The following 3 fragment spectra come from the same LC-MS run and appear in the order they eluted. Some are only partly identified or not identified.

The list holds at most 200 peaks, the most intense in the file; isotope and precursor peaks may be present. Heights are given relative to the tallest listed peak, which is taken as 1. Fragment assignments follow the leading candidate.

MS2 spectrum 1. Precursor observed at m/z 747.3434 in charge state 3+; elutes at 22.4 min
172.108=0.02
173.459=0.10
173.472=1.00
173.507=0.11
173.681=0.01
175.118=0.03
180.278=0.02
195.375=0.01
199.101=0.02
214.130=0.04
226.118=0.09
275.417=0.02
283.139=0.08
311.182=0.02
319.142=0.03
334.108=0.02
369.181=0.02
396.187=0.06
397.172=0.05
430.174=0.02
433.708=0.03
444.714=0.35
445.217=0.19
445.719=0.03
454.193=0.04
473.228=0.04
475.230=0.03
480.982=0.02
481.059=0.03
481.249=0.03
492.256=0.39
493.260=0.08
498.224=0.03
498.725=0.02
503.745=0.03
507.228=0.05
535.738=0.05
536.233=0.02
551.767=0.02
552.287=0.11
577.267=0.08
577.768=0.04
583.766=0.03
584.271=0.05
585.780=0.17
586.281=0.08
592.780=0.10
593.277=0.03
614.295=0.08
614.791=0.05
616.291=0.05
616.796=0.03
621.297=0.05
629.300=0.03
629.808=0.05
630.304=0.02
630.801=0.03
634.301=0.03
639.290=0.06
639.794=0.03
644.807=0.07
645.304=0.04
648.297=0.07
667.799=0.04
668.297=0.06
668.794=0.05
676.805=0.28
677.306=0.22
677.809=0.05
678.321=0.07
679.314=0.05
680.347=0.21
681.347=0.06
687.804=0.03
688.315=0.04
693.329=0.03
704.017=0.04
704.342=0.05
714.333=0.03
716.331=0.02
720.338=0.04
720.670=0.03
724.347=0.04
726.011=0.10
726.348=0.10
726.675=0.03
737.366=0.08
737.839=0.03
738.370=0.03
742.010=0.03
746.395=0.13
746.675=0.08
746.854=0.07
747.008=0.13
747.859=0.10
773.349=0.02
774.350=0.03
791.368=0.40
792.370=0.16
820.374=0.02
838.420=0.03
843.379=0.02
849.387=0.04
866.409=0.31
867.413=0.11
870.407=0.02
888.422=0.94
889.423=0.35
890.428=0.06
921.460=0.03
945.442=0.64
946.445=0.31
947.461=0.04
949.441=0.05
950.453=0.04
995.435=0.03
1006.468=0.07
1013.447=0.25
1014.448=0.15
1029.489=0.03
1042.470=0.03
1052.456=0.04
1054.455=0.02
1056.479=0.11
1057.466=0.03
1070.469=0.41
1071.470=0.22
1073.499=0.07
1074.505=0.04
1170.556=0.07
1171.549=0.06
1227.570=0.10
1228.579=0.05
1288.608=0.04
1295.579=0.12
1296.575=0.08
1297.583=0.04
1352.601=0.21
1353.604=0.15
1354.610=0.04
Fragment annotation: y8 = 888.42; y9 = 945.44; b11 = 1070.47; y7 = 791.37; y4 = 492.26; y8(2+) = 444.71; y8+i = 889.42; b9 = 866.41; y9+i = 946.45; b14(2+) = 676.81; b10 = 1013.45; b11+i = 1071.47; b14(2+)+i = 677.31; b7 = 680.35; b14 = 1352.60; y8(2+)+i = 445.22; y11(2+) = 585.78; y7+i = 792.37; b14+i = 1353.60; b10+i = 1014.45; b13 = 1295.58; b9+i = 867.41; y10-NH3 = 1056.48; b6 = 552.29; precursor-CH4SO(3+) = 726.01; y12 = 1227.57; precursor-CH4SO(3+)+i = 726.35; int PQ = 226.12; y11(2+)+i = 586.28; b8 = 737.37; b13+i = 1296.58; int GPQ = 283.14; y12(2+) = 614.30; y11-NH3(2+) = 577.27; y4+i = 493.26; y11 = 1170.56; y10 = 1073.50; b13(2+) = 648.30; y6 = 678.32; b11-CH4SO = 1006.47; y7(2+) = 396.19; b7+i = 681.35; y8+2i = 890.43; b14-NH3(2+) = 668.30; b13-H2O(2+) = 639.29; b14-NH3(2+)+i = 668.79; y5 = 621.30; b10(2+) = 507.23; b14(2+)+2i = 677.81; b11(2+) = 535.74; y12+i = 1228.58; b12(2+) = 584.27; int PP[+15.9949]GE = 397.17; y12(2+)+i = 614.79; y9(2+) = 473.23; b14-CH4SO = 1288.61; b14+2i = 1354.61; b8-NH3 = 720.34; y11-NH3(2+)+i = 577.77; b2 = 214.13; b14-H2O(2+) = 667.80; y10+i = 1074.51; b9-NH3 = 849.39; b13+2i = 1297.58; b11-H2O = 1052.46; a9 = 838.42; b9(2+) = 433.71; y8(2+)+2i = 445.72; y21(2+) = 1042.47; b10-H2O(2+) = 498.22; b8+i = 738.37; b5 = 481.25; b10-H2O = 995.44; b13-H2O(2+)+i = 639.79; y1 = 175.12; y4-NH3 = 475.23; y13(2+) = 687.80; y7-NH3 = 774.35; int GEM[+15.9949] = 334.11; b10-H2O(2+)+i = 498.73; int M[+15.9949]GPQ = 430.17; y7-H2O = 773.35; y8-H2O = 870.41; b15-H2O(2+) = 716.33; b3 = 311.18
Likeliest peptide: RGPP[+15.9949]GAQGEM[+15.9949]GPQGPP[+15.9949]GEP[+15.9949]GFR
Probability: 70%
Competing matches: anything else (30%)

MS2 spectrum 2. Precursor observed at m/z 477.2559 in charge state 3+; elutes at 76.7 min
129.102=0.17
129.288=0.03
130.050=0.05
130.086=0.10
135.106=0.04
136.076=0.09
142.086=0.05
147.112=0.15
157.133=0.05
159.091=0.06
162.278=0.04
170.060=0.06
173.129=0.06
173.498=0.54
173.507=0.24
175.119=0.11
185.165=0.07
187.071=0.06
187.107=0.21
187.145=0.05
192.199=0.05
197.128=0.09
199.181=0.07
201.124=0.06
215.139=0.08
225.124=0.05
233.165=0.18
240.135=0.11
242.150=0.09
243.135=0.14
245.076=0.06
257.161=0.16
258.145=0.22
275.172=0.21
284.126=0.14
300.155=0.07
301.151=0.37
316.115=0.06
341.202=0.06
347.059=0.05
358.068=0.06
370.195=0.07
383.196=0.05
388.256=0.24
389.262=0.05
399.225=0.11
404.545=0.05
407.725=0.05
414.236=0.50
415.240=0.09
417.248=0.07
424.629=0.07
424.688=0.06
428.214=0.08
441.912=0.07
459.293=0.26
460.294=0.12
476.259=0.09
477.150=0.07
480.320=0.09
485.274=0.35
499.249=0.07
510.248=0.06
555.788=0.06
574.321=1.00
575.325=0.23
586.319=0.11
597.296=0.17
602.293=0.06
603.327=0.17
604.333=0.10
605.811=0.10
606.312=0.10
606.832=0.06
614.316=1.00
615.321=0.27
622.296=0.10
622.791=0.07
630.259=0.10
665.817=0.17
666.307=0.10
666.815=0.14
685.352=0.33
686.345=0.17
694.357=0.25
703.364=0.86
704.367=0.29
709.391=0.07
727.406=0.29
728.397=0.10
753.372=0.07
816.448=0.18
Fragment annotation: y5 = 574.32; b5 = 614.32; y6 = 703.36; b3 = 414.24; b2 = 301.15; b4 = 485.27; y6-H2O = 685.35; b6 = 727.41; y6+i = 704.37; b5+i = 615.32; y4 = 459.29; y3 = 388.26; y5+i = 575.33; y2-NH3 = 258.15; y2 = 275.17; y7 = 816.45; b5-NH3 = 597.30; y1-H2O = 129.10; y2-H2O = 257.16; y1 = 147.11; b2-NH3 = 284.13; int EL = 243.14; y4+i = 460.29; a5 = 586.32; y1-NH3 = 130.09; int LQ = 242.15; b3+i = 415.24; int EL-CO = 215.14; int DALQ = 428.21; int DAL = 300.16; b6-H2O = 709.39; int ED = 245.08; int EDA = 316.12; int DA = 187.07; int EL-H2O = 225.12; y3+i = 389.26
Likeliest peptide: NK[+58.0055]LAELEDALQK
Probability: 75%
Competing matches: anything else (25%)

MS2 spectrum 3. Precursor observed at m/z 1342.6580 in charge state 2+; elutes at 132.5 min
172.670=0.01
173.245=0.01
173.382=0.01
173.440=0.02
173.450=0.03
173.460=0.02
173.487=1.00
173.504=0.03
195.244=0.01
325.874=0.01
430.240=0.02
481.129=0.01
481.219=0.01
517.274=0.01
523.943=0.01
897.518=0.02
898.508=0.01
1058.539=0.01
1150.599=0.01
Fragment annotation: y9 = 897.52; y4 = 430.24; y10 = 1058.54; y5 = 517.27
Likeliest peptide: ELDLGSN[+0.9840]GLGDAGIAELC[+58.0055]PGLLSPASR
Probability: 60%
Competing matches: anything else (40%)

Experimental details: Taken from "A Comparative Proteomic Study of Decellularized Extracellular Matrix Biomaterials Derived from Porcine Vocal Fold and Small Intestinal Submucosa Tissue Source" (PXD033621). Organism(s): Sus scrofa. Vocal fold dECM made by NaCl lysis, nuclease and isopropanol washes, then cryomilling. Lysates run as a single stacking gel band, reduced with DTT, alkylated with iodoacetic acid, trypsin digested. Nano-LC C18 3 h gradient, Orbitrap Fusion, HCD top speed. Experimental condition: material: vocal fold; treatment: decellularized. Protease used: trypsin. The peptides were measured on Orbitrap Fusion.